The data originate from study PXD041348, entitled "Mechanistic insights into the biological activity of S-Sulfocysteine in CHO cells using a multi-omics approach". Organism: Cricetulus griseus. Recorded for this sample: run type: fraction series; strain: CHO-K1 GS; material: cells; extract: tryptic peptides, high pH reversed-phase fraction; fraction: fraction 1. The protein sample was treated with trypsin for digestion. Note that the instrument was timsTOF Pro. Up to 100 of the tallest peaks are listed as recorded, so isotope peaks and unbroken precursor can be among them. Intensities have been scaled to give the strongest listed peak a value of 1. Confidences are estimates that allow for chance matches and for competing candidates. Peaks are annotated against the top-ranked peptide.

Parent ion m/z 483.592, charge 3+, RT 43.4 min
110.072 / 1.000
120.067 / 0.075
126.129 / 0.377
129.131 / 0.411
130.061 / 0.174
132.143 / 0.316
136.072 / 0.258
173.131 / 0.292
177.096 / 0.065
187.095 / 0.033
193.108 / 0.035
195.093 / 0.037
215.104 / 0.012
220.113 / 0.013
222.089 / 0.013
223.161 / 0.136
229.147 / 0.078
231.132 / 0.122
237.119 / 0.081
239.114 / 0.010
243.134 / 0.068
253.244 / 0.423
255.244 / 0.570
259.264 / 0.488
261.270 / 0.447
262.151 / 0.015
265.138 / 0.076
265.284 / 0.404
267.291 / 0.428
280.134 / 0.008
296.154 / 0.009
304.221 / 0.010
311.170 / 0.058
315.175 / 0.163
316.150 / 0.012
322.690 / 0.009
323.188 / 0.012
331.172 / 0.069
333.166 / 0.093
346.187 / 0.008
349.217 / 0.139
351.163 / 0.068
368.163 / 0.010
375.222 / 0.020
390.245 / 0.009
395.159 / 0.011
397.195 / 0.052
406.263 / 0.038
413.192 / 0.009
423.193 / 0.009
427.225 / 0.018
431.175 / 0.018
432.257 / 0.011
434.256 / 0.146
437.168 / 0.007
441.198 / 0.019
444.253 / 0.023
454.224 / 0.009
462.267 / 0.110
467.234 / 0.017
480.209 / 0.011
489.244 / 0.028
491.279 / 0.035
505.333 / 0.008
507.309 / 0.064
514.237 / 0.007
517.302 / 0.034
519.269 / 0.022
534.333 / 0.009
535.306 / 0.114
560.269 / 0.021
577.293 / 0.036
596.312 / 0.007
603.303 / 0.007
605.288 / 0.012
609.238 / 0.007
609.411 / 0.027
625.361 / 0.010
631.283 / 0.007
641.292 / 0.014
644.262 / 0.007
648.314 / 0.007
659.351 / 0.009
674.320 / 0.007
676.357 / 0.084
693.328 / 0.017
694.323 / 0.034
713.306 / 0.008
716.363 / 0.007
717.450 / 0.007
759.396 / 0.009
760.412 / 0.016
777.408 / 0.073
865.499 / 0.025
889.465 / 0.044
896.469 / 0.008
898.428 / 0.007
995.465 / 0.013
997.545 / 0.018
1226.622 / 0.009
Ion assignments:
y2	262.151
y4	462.267
y5	577.293
y6	676.357
y7	777.408
b1	434.256
b2	535.306
y4-18	444.253
y5-17	560.269
y7-18	759.396
a1	406.263
a2	507.309
internal TVD	316.150
immonium H	110.072
reporter ion	126.129
reporter ion	129.131
reporter ion	132.143
Sequences that fit:
1. [TMTpro]-ETHTVDSLSR (confidence 0.99)
PTMs: a TMTpro tag on the N-terminus; Chemical formula: C54[13C]7H102N16[15N]2O22; Explained intensity: 33%; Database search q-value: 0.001; Neutral mass: 1447.754 Da